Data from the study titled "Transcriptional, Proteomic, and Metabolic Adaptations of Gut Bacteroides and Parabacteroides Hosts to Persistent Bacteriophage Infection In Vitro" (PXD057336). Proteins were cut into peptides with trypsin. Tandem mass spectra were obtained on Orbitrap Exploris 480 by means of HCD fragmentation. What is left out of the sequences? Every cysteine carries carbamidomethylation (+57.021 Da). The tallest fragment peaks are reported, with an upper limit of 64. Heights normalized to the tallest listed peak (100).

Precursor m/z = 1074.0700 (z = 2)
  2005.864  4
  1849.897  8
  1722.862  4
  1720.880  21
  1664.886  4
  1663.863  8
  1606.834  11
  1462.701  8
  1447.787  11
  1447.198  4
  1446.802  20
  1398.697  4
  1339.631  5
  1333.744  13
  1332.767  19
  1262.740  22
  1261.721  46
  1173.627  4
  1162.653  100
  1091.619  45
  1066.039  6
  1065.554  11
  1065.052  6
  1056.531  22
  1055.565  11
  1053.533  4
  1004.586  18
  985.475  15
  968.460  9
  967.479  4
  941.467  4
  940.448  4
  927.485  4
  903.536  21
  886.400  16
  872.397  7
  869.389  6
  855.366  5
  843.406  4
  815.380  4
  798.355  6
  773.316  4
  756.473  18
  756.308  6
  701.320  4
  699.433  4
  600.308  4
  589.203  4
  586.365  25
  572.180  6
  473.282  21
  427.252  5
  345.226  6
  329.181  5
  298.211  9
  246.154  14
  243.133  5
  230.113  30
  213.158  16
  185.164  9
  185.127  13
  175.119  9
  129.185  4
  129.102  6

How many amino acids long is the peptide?
Residues: 22.

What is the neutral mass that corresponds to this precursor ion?
A neutral mass of 2146.125 Da follows from (m/z − 1.00728) × 2.

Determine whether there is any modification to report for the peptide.
No, none to report.

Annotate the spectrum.
175.119 is y1; 246.154 is y2; 345.226 is y3; 473.282 is y5; 586.365 is y6; 756.473 is y8; 903.536 is y9; 1004.586 is y10; 1091.619 is y11; 1162.653 is y12; 1261.721 is y13; 1332.767 is y14; 1446.802 is y15; 1606.834 is y16; 1663.863 is y17; 1720.880 is y18; 1849.897 is y19; 185.127 is b2; 298.211 is b3; 427.252 is b4; 701.320 is b7; 815.380 is b8; 886.400 is b9; 985.475 is b10; 1056.531 is b11; 798.355 is b8-17; 869.389 is b9-17; 967.479 is b10-18; 968.460 is b10-17; 1065.052 is parent-18(2+); 1065.554 is parent-17(2+); 243.133 is internal-IE; 329.181 is internal-AVAS

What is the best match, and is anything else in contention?
#1 LAIEGGCNAVASTFGILGAVAR	99%

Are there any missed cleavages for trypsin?
There are none.

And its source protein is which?
fructose-bisphosphate aldolase (DWZ32_22460, A0AB37M3A0, Bacteroides intestinalis), residues 100 to 121; number of other genes with the same peptide: 2.